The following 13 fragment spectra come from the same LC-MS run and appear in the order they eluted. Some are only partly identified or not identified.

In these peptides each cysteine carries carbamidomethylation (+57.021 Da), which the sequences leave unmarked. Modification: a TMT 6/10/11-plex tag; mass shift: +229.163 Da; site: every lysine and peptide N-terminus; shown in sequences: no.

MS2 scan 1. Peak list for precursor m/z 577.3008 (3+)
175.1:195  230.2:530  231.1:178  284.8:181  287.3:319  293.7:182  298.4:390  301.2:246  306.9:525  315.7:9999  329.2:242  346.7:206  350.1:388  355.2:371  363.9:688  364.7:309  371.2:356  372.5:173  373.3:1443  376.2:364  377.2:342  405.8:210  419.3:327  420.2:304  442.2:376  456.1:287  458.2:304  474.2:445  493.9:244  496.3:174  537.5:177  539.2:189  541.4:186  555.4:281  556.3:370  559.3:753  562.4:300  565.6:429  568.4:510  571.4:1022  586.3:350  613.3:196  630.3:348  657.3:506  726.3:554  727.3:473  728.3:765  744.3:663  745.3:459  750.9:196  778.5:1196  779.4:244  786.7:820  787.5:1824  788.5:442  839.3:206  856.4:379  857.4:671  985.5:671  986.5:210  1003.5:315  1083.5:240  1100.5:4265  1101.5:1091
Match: GGNQASLQN[Deamidated]GNAGRR (almost certain, 99%)
Calculated mass: 1728.8818 Da
Protein match: Extracellular superoxide dismutase [Cu-Zn] (Sod3, O09164)
Organism: Mus musculus
Neutral mass: 1728.881 Da
Labelled peaks: y1 = 175.1; y6²⁺ = 315.7; y3-NH3 = 371.2; y7²⁺ = 373.3; y4-NH3 = 442.2; b3 = 458.2; p-H2O³⁺ = 571.4; b4 = 586.3; y6 = 630.3; b5 = 657.3; b6-H2O = 726.3; y7-NH3 = 728.3; b6 = 744.3; b14²⁺ = 778.5; y8-NH3 = 856.4; b7 = 857.4; b8 = 985.5; b9-NH3 = 1083.5; b9 = 1100.5; b9 13C = 1101.5

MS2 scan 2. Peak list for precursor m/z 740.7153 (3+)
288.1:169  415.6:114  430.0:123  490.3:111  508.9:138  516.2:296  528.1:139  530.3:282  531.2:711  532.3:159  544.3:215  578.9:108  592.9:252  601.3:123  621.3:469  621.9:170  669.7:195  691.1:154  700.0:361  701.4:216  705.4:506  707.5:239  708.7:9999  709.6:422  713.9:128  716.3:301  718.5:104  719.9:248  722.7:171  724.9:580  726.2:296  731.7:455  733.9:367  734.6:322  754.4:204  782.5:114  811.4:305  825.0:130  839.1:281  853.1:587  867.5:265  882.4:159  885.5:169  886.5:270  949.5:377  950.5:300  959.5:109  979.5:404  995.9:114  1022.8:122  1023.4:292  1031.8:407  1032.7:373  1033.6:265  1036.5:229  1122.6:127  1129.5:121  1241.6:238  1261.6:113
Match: NGDRGETGPAGPAGPIGP[Oxidation]AGAR (more likely than not, 65%); something else (less likely, 35%)
Neutral mass: 2219.124 Da
Labelled peaks: b3 = 516.2; y6 = 544.3; b10²⁺ = 592.9; b11²⁺ = 621.3; b13²⁺ = 705.4; b14²⁺ = 733.9; y8 = 754.4; y9 = 811.4; b16²⁺ = 839.1; y19²⁺ = 853.1; b17²⁺ = 867.5; y11 = 979.5; b21²⁺ = 1023.4; y12 = 1036.5; b11 = 1241.6

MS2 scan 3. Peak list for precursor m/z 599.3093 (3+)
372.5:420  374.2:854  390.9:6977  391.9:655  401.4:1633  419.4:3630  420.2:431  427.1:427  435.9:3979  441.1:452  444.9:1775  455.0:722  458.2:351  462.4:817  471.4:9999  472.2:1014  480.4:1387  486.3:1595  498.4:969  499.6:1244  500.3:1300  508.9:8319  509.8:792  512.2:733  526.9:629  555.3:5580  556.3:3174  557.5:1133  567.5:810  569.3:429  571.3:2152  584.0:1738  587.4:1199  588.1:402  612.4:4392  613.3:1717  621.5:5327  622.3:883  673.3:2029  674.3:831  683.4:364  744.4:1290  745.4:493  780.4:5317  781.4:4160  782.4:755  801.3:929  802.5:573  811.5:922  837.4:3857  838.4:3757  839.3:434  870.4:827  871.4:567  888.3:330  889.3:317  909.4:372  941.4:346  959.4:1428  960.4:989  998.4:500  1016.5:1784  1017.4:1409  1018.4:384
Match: GSP[Oxidation]GEAGSAGPAGPP[Oxidation]GLR (more likely than not, 75%); something else (less likely, 25%)
Neutral mass: 1794.906 Da
Labelled peaks: b2 = 374.2; y8²⁺ = 390.9; y9²⁺ = 419.4; y4 = 458.2; b9-H2O²⁺ = 471.4; b9²⁺ = 480.4; y11²⁺ = 498.4; b10²⁺ = 508.9; y12²⁺ = 526.9; y5 = 555.3; b12-H2O²⁺ = 584.0; y6 = 612.4; y6 13C = 613.3; b13²⁺ = 621.5; b5 = 673.3; b5 13C = 674.3; y7 = 683.4; b6 = 744.4; b6 13C = 745.4; y8 = 780.4; b7 = 801.3; b17²⁺ = 811.5; y9 = 837.4; b8-H2O = 870.4; b8-H2O 13C = 871.4; b8 = 888.3; b9-H2O = 941.4; b9 = 959.4; b9 13C = 960.4; b10-H2O = 998.4; b10 = 1016.5; b10 13C = 1017.4

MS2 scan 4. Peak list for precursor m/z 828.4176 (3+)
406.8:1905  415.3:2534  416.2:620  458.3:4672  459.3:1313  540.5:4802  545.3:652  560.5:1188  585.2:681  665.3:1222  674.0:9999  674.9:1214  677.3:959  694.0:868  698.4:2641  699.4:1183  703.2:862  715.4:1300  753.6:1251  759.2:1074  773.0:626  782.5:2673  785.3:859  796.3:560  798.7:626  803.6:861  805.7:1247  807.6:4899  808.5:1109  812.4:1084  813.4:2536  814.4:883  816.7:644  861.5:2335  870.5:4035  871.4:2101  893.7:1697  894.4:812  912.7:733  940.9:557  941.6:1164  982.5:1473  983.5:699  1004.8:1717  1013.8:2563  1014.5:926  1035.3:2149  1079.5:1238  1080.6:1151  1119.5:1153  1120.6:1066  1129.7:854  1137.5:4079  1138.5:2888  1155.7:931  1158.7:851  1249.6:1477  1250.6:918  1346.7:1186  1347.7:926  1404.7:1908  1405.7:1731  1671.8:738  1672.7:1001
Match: GQP[Oxidation]GIDGPP[Oxidation]GPP[Oxidation]GPP[Oxidation]GPP[Oxidation]GSP[Oxidation]GLR (more likely than not, 75%); something else (less likely, 25%)
Neutral mass: 2482.231 Da
Labelled peaks: y8²⁺ = 406.8; b2 = 415.3; b2 13C = 416.2; y4 = 458.3; y4 13C = 459.3; y11²⁺ = 540.5; y5 = 545.3; y14²⁺ = 674.0; b13-H2O²⁺ or y15-NH3²⁺ = 694.0; b5 = 698.4; b5 13C = 699.4; b13²⁺ = 703.2; y7 = 715.4; y16²⁺ = 759.2; b6-NH3 = 796.3; y17²⁺ = 807.6; y8 = 812.4; b6 = 813.4; b6 13C = 814.4; b7 = 870.5; b7 13C = 871.4; y19²⁺ = 893.7; y20-H2O²⁺ = 940.9; y10 = 982.5; y10 13C = 983.5; b20²⁺ = 1013.8; y22²⁺ = 1035.3; y11 = 1079.5; b10-H2O or y12-NH3 = 1119.5; b10 = 1137.5; b10 13C = 1138.5; y13 = 1249.6; y13 13C = 1250.6; y14 = 1346.7; b13 = 1404.7; b13 13C = 1405.7; b16 = 1671.8

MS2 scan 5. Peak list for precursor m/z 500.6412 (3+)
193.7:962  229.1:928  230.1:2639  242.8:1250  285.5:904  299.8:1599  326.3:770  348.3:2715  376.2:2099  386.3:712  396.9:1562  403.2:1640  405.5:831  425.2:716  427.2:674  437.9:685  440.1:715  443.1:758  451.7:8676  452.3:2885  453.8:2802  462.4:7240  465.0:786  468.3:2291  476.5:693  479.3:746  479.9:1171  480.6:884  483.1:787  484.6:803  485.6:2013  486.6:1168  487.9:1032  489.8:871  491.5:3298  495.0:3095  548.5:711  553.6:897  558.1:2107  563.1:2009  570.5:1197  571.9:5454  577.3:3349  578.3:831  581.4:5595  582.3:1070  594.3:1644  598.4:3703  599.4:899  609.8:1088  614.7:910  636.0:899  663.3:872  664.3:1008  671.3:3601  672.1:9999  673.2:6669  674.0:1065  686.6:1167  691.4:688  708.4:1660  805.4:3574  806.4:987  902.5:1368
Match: RVLPPNW[Dioxidation]K (highly likely, 90%)
Calculated mass: 1498.9026 Da
Protein match: Small ribosomal subunit protein uS15 (Rps13, P62301)
Organism: Mus musculus
Neutral mass: 1498.902 Da
Labelled peaks: b1²⁺ = 193.7; b3²⁺ = 299.8; b4²⁺ = 348.3; y1 = 376.2; b1 = 386.3; b5²⁺ = 396.9; y4²⁺ = 403.2; y5²⁺ = 451.7; b6²⁺ = 453.8; b2-NH3 = 468.3; p-H2O³⁺ = 495.0; y7²⁺ = 558.1; b7²⁺ = 563.1; a3 = 570.5; y2-NH3 = 577.3; y2-NH3 13C = 578.3; b3-NH3 = 581.4; b3-NH3 13C = 582.3; y2 = 594.3; b3 = 598.4; b3 13C = 599.4; y3-NH3 = 691.4; y3 = 708.4; y4 = 805.4; y4 13C = 806.4; y5 = 902.5

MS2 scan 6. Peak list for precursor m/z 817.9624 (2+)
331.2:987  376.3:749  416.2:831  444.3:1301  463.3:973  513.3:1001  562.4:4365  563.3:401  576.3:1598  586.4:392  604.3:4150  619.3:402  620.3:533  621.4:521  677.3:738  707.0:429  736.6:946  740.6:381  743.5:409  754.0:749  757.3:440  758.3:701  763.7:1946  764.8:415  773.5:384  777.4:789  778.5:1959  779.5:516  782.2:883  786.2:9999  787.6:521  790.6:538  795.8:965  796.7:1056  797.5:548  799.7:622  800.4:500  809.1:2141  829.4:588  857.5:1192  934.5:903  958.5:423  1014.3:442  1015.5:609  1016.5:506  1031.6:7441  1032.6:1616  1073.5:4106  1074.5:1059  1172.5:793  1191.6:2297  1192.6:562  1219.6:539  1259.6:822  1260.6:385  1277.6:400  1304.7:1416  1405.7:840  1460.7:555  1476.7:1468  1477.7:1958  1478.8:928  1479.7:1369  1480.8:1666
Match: TLCPGVTDVSK (almost certain, 99%)
Calculated mass: 1633.9115 Da
Protein match: Collagen alpha-3(VI) chain (Col6a3, E9PWQ3)
Organism: Mus musculus
Neutral mass: 1633.910 Da
Labelled peaks: b1 = 331.2; y1 = 376.3; a2 = 416.2; b2 = 444.3; y2 = 463.3; y3 = 562.4; y3 13C = 563.3; a3 = 576.3; b3-H2O = 586.4; b3 = 604.3; y4 = 677.3; b5 = 758.3; y5 = 778.5; y5 13C = 779.5; p-H2O²⁺ = 809.1; a6 = 829.4; b6 = 857.5; y7 = 934.5; b7 = 958.5; y8 = 1031.6; y8 13C = 1032.6; b8 = 1073.5; b8 13C = 1074.5; b9 = 1172.5; y9 = 1191.6; y9 13C = 1192.6; b10 = 1259.6; b10 13C = 1260.6; y10 = 1304.7

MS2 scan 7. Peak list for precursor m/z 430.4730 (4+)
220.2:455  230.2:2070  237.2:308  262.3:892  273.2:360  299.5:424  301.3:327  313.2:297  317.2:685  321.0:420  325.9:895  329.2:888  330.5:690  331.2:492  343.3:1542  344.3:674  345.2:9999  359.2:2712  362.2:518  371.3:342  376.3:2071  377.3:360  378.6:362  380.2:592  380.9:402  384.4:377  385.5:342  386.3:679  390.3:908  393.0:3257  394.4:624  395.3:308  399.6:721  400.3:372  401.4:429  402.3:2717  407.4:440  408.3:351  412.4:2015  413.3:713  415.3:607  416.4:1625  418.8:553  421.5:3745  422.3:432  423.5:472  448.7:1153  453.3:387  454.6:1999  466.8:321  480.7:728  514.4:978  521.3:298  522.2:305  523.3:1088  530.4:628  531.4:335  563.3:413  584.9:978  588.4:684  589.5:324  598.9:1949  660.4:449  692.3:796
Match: no peptide assigned
Neutral mass: 1717.863 Da

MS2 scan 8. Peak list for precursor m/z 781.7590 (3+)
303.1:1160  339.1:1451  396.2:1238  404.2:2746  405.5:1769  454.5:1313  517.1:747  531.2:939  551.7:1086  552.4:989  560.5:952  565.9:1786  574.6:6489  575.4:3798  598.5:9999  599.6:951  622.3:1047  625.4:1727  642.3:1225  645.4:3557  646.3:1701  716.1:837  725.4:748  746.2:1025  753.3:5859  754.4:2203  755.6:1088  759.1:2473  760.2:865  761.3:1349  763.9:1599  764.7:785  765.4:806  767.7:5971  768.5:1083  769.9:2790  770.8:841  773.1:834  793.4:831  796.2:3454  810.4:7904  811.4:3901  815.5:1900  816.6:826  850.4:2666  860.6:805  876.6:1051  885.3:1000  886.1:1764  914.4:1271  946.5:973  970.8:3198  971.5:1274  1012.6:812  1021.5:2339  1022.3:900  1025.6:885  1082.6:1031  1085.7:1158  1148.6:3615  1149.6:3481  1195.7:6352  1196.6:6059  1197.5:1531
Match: GPP[Oxidation]GAQGPPGSP[Oxidation]GPLGIAGLTGAR (more likely than not, 70%); something else (less likely, 30%)
Neutral mass: 2342.255 Da
Labelled peaks: y3 = 303.1; y4 = 404.2; y5 = 517.1; y13²⁺ = 598.5; b12-H2O²⁺ = 622.3; b5 = 625.4; y14²⁺ = 642.3; y7 = 645.4; y7 13C = 646.3; a6 = 725.4; b6 = 753.3; b6 13C = 754.4; b15²⁺ = 765.4; y17²⁺ = 767.7; b16²⁺ or b7-NH3 = 793.4; y18²⁺ = 796.2; b7 = 810.4; b7 13C = 811.4; y9 = 815.5; y9 13C = 816.6; b18-H2O²⁺ = 876.6; b20²⁺ = 970.8; y11 = 1025.6; y12 = 1082.6; b11 = 1148.6; y13 = 1195.7; y13 13C = 1196.6

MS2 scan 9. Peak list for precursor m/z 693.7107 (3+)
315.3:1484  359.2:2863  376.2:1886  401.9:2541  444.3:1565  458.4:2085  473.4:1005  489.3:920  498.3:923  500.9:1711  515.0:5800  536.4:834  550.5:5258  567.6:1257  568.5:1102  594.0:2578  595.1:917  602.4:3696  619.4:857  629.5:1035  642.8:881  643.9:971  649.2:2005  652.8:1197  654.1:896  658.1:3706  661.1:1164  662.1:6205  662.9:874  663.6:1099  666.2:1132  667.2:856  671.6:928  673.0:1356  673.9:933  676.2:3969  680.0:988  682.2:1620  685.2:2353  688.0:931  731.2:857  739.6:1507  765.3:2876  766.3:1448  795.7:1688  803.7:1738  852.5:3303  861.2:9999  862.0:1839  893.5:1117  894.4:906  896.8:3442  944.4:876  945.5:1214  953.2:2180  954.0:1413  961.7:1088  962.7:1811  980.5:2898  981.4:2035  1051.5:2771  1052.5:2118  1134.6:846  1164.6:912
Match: REPW[Trp->Kynurenin]LLASQYQDAIR (highly likely, 85%); something else (less likely, 15%)
Calculated mass: 2078.1112 Da
Protein match: Neutral alpha-glucosidase AB (Ganab, Q8BHN3)
Organism: Mus musculus
Neutral mass: 2078.110 Da
Labelled peaks: y3 = 359.2; b4²⁺ = 401.9; b5²⁺ = 458.4; b6²⁺ = 515.0; b7²⁺ = 550.5; b8²⁺ = 594.0; y5 = 602.4; b9²⁺ = 658.1; p-H2O³⁺ = 688.0; b10²⁺ = 739.6; y6 = 765.3; y6 13C = 766.3; b11²⁺ = 803.7; b12²⁺ = 861.2; y7 = 893.5; b13²⁺ = 896.8; b14²⁺ = 953.2; y8 = 980.5; y8 13C = 981.4; y9 = 1051.5; y9 13C = 1052.5; y10 = 1164.6

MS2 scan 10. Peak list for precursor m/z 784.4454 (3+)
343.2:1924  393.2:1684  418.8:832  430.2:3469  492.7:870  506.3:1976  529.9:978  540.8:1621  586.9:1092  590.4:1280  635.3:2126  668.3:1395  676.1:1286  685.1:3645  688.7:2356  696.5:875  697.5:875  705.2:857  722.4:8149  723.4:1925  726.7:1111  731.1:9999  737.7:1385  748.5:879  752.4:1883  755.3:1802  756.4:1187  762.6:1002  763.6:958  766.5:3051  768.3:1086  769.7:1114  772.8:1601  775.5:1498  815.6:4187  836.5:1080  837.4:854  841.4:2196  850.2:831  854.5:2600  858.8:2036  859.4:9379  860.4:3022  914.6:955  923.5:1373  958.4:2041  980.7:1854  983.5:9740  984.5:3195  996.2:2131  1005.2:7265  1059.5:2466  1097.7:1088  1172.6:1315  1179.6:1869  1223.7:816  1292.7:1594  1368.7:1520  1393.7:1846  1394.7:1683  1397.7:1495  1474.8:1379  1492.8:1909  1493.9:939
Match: no peptide assigned
Neutral mass: 2350.314 Da

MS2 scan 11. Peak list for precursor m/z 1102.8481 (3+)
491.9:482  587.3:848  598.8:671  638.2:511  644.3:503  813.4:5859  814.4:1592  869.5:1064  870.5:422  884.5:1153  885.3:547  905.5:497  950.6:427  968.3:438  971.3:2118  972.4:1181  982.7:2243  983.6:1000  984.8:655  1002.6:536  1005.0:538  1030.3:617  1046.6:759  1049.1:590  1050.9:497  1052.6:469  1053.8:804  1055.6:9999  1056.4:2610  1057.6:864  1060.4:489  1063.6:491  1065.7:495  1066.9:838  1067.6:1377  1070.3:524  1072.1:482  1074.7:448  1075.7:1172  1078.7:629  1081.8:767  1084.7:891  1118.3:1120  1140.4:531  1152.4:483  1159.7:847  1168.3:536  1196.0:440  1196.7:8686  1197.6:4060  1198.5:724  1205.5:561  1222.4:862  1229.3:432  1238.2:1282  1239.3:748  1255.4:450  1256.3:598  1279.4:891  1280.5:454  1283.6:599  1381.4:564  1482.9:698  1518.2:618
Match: DELGPQLLTPGQM[Oxidation]GDSSESFSAPEDEAPR at M+1 (highly likely, 85%); something else (less likely, 15%)
Calculated mass: 3304.5244 Da
Protein match: Phosphatase and actin regulator (Phactr2, Q91VK6)
Organism: Mus musculus
Neutral mass: 3305.522 Da (M+1 peak)
Labelled peaks: y5 or b3 = 587.3; b4 = 644.3; y7 = 813.4; y7 13C = 814.4; b6 = 869.5; b6 13C = 870.5; y8 = 884.5; y8 13C = 885.3; y9 = 971.3; y9 13C = 972.4; b7 = 982.7; b7 13C = 983.6; y20²⁺ = 1055.6; a8 = 1067.6; b8-NH3 = 1078.7; b20²⁺ = 1168.3; b9 = 1196.7; b9 13C = 1197.6; y11 = 1205.5; b22-H2O²⁺ = 1238.2

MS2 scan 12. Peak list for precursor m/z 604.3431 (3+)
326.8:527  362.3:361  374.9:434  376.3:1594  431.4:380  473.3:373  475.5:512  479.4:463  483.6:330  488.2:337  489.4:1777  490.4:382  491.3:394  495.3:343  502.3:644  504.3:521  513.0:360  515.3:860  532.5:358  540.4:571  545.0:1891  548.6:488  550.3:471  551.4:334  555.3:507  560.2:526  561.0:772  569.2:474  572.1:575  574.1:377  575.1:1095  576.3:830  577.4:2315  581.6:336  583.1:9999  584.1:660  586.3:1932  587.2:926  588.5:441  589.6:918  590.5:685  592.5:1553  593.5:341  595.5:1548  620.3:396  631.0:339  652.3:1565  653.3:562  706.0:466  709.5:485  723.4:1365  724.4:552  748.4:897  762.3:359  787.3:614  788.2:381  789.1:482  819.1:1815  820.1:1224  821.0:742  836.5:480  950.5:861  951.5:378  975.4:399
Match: unidentified
Neutral mass: 1810.007 Da

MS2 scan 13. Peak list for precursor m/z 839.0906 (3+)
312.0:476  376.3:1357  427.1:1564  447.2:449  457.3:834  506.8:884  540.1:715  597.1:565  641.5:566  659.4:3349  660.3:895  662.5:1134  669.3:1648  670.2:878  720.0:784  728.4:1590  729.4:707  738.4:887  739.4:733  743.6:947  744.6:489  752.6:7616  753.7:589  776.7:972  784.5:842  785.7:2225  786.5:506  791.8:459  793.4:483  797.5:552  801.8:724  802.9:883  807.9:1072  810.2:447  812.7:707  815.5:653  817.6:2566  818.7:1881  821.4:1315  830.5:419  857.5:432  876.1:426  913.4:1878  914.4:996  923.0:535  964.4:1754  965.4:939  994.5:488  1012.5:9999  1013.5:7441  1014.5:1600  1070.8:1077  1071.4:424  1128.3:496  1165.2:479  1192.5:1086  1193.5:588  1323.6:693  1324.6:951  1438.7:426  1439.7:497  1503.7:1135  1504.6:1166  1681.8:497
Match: GPSVDVEVPDVDLECP[Oxidation]DAK (less likely, 25%); something else (more likely than not, 75%)
Neutral mass: 2514.250 Da
Labelled peaks: y1 = 376.3; y2 = 447.2; b7²⁺ = 457.3; b8²⁺ = 506.8; b11²⁺ = 662.5; b12²⁺ = 720.0; y11²⁺ = 752.6; b13²⁺ = 776.7; b6 = 784.5; y12²⁺ = 801.8; y13-H2O²⁺ = 857.5; b7 = 913.4; b7 13C = 914.4; y6 = 964.4; y6 13C = 965.4; b8-H2O = 994.5; b8 = 1012.5; b8 13C = 1013.5; b18²⁺ = 1070.8; y8 = 1192.5; y8 13C = 1193.5; b11 = 1323.6; b12 = 1438.7; y11 = 1503.7; y11 13C = 1504.6

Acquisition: The sample was prepared from Mus musculus. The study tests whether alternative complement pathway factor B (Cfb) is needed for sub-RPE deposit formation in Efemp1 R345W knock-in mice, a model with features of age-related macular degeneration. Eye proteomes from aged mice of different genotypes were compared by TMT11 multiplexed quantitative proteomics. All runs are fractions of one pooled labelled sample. Protease used: trypsin. Precursors were fragmented using CID; instrument: Orbitrap Fusion Lumos. Fragment masses are of low resolution, good to about 0.5 m/z.